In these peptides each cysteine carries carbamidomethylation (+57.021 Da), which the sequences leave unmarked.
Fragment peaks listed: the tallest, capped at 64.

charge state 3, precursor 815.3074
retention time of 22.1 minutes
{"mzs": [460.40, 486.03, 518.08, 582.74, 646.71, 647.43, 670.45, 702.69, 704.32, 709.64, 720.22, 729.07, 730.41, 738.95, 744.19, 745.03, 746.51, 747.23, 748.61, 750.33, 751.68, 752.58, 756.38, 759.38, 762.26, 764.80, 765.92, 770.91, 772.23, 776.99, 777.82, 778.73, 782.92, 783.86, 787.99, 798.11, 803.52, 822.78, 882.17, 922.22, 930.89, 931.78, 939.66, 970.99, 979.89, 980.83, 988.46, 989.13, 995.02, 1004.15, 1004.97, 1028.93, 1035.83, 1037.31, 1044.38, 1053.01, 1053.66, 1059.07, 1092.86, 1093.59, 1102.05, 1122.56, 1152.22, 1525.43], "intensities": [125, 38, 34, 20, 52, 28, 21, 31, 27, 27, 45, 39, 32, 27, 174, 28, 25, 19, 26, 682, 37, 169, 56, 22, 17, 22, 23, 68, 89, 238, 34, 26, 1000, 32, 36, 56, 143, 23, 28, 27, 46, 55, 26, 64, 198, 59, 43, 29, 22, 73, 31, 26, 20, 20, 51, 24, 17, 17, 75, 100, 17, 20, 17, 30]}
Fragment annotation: prec-H3PO4+++ = 782.92; y16++ = 979.89; y8++ = 460.40; b7-H3PO4 = 772.23; y16-H3PO4++ = 930.89; y17-H3PO4++ = 988.46; y13++ = 787.99; b12 = 1525.43; y12++ = 704.32; y13-H3PO4++ = 738.95; y18-H3PO4++ = 1053.01; b9 = 1152.22
Best candidate: LQEDGCS(+79.97)S(+79.97)DEEDRKGSTSQR [highly likely]
Formula: C86H144N30O47P2S; Calculated mass: 2442.8996 Da; Explained intensity: 35%; Taxon: Mus musculus; Neutral mass: 2442.900 Da

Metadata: The origin of the sample is Mus musculus. The sample: run type: fraction series; material: testis; extract: phosphopeptides, SCX-IMAC enrichment; fraction: 10. The protein sample was treated with trypsin for digestion. Fragmentation: CID; instrument: LTQ Orbitrap. Expect fragment mass errors of up to 0.5 m/z.